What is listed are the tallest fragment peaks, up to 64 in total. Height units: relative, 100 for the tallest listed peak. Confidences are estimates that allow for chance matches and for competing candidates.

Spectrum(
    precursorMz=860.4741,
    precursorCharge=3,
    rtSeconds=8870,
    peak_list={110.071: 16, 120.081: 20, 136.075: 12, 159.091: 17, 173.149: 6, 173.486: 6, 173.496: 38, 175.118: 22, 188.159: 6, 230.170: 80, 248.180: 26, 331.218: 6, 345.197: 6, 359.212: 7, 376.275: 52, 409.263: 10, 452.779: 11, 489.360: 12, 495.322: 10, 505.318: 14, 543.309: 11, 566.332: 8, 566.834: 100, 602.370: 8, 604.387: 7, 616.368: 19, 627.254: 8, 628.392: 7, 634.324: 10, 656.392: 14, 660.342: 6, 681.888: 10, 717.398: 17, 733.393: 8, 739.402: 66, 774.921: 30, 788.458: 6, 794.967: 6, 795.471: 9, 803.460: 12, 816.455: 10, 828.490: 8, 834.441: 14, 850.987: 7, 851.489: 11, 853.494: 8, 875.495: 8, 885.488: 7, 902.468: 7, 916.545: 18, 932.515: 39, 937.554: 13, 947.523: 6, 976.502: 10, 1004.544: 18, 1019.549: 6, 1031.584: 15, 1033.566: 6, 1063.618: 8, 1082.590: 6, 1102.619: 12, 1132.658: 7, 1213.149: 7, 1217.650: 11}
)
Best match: [TMT6plex]-K[TMT6plex]TESIDVMDAVGSNIVVSTR
Probability correct: 0.99
Molecular formula: C104[13C]8H193N27[15N]2O37S | Calculated monoisotopic mass: 2578.4042 Da | Mass error: -1.4 ppm | Matched intensity: 44% | Backbone bonds with an ion: 11 of 19
Assigned peaks: b6++ (566.834), whole tag (230.170), b9++ (739.402), y9 (932.515), b10++ (774.921), y1 (175.118), b7++ (616.368), y10 (1031.584), y11 (1102.619), y12 (1217.650), b4++ (452.779), b3++ (409.263), b8++ (681.888), y8 (875.495), b6 (1132.658), y7 (788.458)

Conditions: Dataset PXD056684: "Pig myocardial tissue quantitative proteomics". The sample analysed here came from Sus scrofa domesticus. The peptides result from digestion with trypsin. MS instrument: Orbitrap Fusion | fragmentation: HCD.